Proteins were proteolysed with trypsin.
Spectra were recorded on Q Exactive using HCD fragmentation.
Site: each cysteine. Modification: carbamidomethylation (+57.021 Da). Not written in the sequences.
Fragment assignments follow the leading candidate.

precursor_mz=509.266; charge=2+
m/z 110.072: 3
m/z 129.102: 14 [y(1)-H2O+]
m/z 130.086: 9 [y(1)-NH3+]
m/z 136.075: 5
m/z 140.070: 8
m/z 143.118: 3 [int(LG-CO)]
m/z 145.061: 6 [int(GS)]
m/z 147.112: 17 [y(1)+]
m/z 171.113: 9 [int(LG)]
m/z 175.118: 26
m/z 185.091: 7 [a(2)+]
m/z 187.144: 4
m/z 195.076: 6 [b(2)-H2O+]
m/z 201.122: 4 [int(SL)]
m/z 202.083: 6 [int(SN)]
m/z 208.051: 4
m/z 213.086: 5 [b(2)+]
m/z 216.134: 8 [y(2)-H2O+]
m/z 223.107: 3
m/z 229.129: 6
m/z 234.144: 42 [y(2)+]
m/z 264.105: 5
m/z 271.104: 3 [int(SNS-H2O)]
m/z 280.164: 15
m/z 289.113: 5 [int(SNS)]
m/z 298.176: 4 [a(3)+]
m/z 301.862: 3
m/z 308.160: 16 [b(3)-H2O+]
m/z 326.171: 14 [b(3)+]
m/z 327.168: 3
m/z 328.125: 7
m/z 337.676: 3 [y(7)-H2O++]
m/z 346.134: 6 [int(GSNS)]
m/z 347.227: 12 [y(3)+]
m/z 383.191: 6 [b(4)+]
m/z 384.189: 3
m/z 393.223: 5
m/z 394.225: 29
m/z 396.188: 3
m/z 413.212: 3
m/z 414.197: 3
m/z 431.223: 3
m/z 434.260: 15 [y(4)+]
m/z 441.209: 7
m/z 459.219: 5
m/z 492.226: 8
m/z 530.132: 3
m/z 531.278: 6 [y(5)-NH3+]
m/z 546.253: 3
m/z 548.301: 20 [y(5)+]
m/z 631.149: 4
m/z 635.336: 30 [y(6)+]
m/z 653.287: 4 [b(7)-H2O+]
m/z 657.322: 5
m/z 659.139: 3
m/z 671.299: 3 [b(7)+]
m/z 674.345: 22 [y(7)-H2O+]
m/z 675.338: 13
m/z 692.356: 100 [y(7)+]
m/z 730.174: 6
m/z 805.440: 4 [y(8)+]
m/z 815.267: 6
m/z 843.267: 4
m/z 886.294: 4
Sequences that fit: {"[-17.0265]-QTLGSNSLSK": "99%"}
Modified residues: cyclisation to pyroglutamate on the N-terminus | Calculated monoisotopic mass: 1016.5138 Da | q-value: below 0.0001 | Measured neutral mass: 1016.517 Da | Order not fixed by the main ion series: Q1-T2